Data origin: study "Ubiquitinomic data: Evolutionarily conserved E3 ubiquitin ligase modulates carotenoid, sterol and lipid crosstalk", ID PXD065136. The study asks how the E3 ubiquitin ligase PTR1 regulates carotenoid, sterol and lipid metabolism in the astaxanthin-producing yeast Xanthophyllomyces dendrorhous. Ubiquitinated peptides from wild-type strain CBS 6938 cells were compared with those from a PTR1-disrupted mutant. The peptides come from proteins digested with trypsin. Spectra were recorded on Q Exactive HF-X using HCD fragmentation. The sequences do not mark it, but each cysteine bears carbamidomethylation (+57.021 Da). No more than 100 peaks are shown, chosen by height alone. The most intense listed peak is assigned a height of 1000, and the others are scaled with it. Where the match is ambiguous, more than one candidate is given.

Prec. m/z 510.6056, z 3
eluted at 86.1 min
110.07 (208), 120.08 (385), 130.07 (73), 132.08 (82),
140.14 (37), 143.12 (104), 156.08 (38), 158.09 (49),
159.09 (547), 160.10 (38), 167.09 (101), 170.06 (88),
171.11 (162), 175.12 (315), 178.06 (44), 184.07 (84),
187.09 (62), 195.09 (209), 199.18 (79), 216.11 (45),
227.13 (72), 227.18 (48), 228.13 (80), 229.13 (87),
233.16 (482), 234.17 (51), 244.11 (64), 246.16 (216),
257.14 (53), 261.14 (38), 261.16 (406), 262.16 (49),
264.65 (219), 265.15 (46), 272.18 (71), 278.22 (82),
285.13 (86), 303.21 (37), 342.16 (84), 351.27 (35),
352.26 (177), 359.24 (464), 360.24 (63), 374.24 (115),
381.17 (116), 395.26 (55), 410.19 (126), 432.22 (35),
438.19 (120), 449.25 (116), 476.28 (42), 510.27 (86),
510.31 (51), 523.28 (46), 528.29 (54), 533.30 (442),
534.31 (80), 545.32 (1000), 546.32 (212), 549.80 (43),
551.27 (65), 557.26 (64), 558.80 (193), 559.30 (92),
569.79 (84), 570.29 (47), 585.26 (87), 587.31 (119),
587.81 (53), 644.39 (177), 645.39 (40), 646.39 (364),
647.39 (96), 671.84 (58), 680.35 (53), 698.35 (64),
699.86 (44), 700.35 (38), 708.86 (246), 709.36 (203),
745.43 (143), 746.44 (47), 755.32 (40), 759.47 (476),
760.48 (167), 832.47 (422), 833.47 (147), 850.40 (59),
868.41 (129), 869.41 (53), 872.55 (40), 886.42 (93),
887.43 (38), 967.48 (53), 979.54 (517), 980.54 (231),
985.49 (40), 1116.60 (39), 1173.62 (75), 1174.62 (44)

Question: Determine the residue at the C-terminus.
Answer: It is arginine (R).

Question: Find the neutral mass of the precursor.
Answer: (m/z − 1.00728) × 3 = 1528.795 Da.

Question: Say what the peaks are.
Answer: immonium H (110.07), immonium F (120.08), a2 (143.12), y1-NH3 (158.09), immonium W (159.09), immonium W isotope (160.10), internal-GH-CO (167.09), b2 (171.11), y1 (175.12), internal-GH (195.09), internal-GW-CO (216.11), y2-NH3 (229.13), internal-GW (244.11), y2 (246.16), internal-HF-CO (257.14), y4-NH3^2 (264.65), y4-NH3^2 isotope (265.15), internal-HF (285.13), internal-GHF (342.16), y3 (359.24), y3 isotope (360.24), internal-WGH (381.17), internal-GWGH (438.19), a5 (523.28), y4-NH3 (528.29), y4 (545.32), y4 isotope (546.32), y9-H2O^2 (549.80), b5 (551.27), y9^2 (558.80), y9^2 isotope (559.30), y10^2 (587.31), y10^2 isotope (587.81), y5 (644.39), y5 isotope (645.39), y11-NH3^2 (671.84), y11^2 (680.35), b6 (698.35), y12-H2O^2 (699.86), y12-H2O^2 isotope (700.35), y12^2 (708.86), y12^2 isotope (709.36), y6 (745.43), y6 isotope (746.44), y7 (832.47), y7 isotope (833.47), b8-H2O (868.41), b8-H2O isotope (869.41), b8 (886.42), b8 isotope (887.43), b9-H2O (967.48), y8 (979.54), y8 isotope (980.54), b9 (985.49), y9 (1116.60), y10 (1173.62), y10 isotope (1174.62)

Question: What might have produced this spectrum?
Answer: LGWGHFSTVWLAR
ID confidence: high
Other contenders: nothing close